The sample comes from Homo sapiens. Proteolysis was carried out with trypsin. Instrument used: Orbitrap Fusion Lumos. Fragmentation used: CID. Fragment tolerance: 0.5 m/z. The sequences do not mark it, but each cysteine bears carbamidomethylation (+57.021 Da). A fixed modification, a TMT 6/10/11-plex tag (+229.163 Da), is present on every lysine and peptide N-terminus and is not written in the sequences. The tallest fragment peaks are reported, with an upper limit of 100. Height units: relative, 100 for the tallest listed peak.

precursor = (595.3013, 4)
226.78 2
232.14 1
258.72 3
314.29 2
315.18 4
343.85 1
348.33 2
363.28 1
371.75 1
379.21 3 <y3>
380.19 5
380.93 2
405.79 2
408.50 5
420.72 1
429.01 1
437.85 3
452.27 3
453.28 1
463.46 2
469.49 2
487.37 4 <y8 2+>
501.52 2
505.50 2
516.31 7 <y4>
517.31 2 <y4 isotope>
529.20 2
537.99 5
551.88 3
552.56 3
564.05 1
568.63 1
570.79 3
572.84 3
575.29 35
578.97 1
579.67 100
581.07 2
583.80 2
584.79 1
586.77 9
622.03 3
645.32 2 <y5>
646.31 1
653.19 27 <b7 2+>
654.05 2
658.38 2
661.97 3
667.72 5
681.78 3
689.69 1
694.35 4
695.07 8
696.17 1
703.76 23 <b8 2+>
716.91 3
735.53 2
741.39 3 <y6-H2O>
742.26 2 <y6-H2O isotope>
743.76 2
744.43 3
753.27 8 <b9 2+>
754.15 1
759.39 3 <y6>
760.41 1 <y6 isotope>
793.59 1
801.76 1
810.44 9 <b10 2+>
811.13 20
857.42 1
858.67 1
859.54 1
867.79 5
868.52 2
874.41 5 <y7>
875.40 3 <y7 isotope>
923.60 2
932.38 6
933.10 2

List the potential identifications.
KVEWTSDTVDNEHM(+15.99)GR [almost certain, 99%]

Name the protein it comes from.
E3 ubiquitin-protein ligase PPP1R11 (PPP1R11, O60927), residues 40 to 55.

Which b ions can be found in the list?
b7, b8, b9 and b10.